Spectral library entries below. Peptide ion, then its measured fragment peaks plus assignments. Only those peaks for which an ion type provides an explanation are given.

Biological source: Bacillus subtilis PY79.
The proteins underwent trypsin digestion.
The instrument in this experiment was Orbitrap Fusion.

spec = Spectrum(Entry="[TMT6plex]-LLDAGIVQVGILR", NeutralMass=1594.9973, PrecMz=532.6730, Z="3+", peaks={101.071: (2, "immonium Q"), 175.119: (9, "y1"), 200.140: (2, "int. VQ-28"), 228.135: (7, "int. VQ"), 230.171: (18, "cleaved tag"), 270.182: (2, "int. GIV"), 271.177: (6, "y2-17"), 285.157: (2, "int. QVG"), 288.204: (4, "y2"), 315.260: (3, "a1"), 343.255: (7, "b1"), 441.283: (2, "y4-17"), 456.340: (6, "b2"), 458.310: (29, "y4"), 557.379: (28, "y5"), 571.367: (27, "b3"), 614.410: (2, "a4"), 642.405: (15, "b4"), 668.413: (12, "y6-17"), 671.432: (3, "a5"), 685.438: (32, "y6"), 699.427: (100, "b5"), 784.511: (36, "y7"), 812.511: (42, "b6"), 911.578: (7, "b7")})
Certainty: 99%